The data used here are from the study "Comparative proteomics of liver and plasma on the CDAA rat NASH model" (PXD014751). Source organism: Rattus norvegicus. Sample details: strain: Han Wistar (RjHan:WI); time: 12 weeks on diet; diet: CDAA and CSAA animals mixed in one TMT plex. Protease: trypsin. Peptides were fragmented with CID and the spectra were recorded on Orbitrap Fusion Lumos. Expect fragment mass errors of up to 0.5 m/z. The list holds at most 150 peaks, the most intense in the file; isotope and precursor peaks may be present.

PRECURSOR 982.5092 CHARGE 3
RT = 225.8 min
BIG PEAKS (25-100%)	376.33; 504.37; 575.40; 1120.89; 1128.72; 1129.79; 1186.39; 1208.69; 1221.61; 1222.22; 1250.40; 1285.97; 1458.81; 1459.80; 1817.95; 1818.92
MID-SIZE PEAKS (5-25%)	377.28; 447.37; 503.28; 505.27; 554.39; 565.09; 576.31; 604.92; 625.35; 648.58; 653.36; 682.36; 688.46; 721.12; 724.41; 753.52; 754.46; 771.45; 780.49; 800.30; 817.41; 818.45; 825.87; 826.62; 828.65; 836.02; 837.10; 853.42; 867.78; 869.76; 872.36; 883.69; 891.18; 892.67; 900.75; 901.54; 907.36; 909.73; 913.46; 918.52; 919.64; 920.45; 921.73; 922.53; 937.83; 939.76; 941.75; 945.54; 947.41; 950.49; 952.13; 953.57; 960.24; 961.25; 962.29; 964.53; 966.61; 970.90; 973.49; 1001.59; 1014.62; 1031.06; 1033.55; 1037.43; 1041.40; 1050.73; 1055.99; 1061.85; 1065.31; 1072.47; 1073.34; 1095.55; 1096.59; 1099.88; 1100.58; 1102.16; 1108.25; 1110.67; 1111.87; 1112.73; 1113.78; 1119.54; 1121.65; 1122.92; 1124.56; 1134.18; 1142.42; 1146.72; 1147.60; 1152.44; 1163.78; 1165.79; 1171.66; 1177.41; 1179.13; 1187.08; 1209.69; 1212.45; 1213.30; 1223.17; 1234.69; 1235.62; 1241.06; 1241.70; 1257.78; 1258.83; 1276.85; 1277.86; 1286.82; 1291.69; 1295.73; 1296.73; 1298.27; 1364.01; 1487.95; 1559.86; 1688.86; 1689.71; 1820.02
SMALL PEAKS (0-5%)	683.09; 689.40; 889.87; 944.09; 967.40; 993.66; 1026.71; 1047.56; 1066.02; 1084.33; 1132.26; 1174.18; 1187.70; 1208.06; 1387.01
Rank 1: (tmt)-EFFAEQNLSYTEEPLTEIAGAK(tmt)
Conf.: confident
Modifications: a TMT 6/10/11-plex tag on the N-terminus and a TMT 6/10/11-plex tag on K22; Molecular formula: C128[13C]8H207N27[15N]2O43; Calculated monoisotopic mass: 2944.5112 Da; Mass error: -1.8 ppm; Backbone bonds with an ion: 17 of 21; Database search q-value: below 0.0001; Residues whose order the peaks leave open: E1-F3, Q6-N7, P14-L15
Labelled peaks:
376.33 y1
377.28 y1 isotope
447.37 y2
504.37 y3
505.27 y3 isotope
565.09 y9 2+
575.40 y4
576.31 y4 isotope
604.92 b8 2+
625.35 a3
653.36 b3
688.46 y5
689.40 y5 isotope
724.41 b4
771.45 b11-H2O 2+
780.49 b11 2+
836.02 b12-H2O 2+
853.42 b5
909.73 b13 2+
918.52 y7
919.64 y7 isotope
953.57 a6
964.53 b6-NH3
1014.62 b15 2+ or y8-NH3
1065.31 b16 2+
1095.55 b7
1096.59 b7 isotope
1120.89 b17-H2O 2+
1128.72 y9
1186.39 b18 2+
1208.69 b8
1209.69 b8 isotope
1221.61 b19 2+
1250.40 b20 2+
1257.78 y10
1258.83 y10 isotope
1276.85 b21-H2O 2+
1285.97 b21 2+
1295.73 b9
1296.73 b9 isotope
1458.81 b10
1459.80 b10 isotope
1487.95 y12
1559.86 b11
1688.86 b12
1817.95 b13
1818.92 b13 isotope